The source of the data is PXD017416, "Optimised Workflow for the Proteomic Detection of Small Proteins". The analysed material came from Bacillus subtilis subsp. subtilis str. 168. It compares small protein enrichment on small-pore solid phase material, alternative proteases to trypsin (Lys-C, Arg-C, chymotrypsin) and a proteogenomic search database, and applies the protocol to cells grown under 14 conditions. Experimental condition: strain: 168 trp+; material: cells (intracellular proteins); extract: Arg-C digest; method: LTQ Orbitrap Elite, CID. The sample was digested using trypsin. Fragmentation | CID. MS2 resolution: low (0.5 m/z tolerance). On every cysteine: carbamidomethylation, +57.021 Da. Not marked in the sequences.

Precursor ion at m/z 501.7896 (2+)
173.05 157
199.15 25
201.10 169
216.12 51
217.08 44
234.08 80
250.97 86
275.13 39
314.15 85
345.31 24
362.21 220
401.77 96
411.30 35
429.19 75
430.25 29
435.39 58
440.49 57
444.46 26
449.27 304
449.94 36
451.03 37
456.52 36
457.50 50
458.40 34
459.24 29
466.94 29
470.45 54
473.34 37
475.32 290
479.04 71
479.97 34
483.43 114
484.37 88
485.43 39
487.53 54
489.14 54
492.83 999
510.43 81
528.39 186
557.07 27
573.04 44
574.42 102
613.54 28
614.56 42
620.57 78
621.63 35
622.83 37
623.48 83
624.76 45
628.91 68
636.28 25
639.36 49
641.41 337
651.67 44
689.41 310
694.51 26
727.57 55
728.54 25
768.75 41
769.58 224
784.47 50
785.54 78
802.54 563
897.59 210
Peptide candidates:
#1 SILDVIKQS | 99%
PTMs: none
Calculated monoisotopic mass: 1001.5757 Da
Error: -11.0 ppm
Cleavages seen: 7 of 8
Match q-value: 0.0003
Protein: Quinolinate synthase (nadA, Q9KWZ1)
Position in protein: 2-10
Specificity: one end was not made by the enzyme
Order not fixed by the main ion series: S1-I2
Peak identities: a2 173.05, b2 201.10, y2-H2O 216.12, y2 234.08, b3 314.15, y3 362.21, y7++ 401.77, b4-H2O 411.30, b4 429.19, b4 M+1 430.25, b8++ or y8-H2O++ 449.27, y4 475.32, precursor-H2O++ 492.83, b5-H2O 510.43, b5 528.39, y5 574.42, b6-H2O 623.48, b6 641.41, y6 689.41, b7 769.58, y7-H2O 784.47, y7-NH3 785.54, y7 802.54, b8 897.59